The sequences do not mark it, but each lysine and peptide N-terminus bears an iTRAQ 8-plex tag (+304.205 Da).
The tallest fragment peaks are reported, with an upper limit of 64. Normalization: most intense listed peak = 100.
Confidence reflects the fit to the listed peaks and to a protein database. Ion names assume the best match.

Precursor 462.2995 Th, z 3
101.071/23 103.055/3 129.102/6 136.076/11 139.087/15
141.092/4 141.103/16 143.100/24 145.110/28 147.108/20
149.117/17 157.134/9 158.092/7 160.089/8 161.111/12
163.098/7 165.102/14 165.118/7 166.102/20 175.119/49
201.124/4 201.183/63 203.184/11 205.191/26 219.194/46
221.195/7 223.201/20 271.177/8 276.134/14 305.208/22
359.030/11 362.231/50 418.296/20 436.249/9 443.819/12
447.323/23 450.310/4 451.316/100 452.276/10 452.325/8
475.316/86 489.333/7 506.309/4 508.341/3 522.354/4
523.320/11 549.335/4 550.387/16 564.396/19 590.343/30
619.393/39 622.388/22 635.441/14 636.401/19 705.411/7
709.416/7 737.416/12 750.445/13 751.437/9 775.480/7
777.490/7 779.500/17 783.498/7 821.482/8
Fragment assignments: 451.316 (y1 +K) | 564.396 (y2 +L) | 635.441 (y3 +A) | 362.231 (b1 +G) | 475.316 (b2 +I) | 622.388 (b3 +F) | 750.445 (b4 +Q) | 821.482 (b5 +A) | 447.323 (a2) | 101.071 (Q immonium)
Call: GIFQALK
Certainty: highly likely, 90%
Other possibilities: none in contention
Molecular formula: C51[13C]14H109N15[15N]2O15 | Theoretical neutral mass: 1383.8699 Da | Precursor mass error: +4.8 ppm | Intensity explained: 31% | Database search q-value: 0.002 | Neutral mass: 1383.877 Da | Stretches of unproven order: none

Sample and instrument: The sample originates from Acanthochromis polyacanthus. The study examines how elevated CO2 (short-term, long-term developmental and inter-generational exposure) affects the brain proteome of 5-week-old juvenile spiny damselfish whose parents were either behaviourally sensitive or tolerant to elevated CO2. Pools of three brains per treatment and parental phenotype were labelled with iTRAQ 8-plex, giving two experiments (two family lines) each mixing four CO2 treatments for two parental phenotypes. Recorded for this sample: material: whole brain; time: juvenile, 5 weeks old; extract: protein, tryptic peptides, SCX fractionated; mixed channels: control and elevated CO2 (short-term, long-term, inter-generational) for sensitive and tolerant parental phenotypes. The peptides come from proteins digested with trypsin. Spectra were acquired on Q Exactive HF.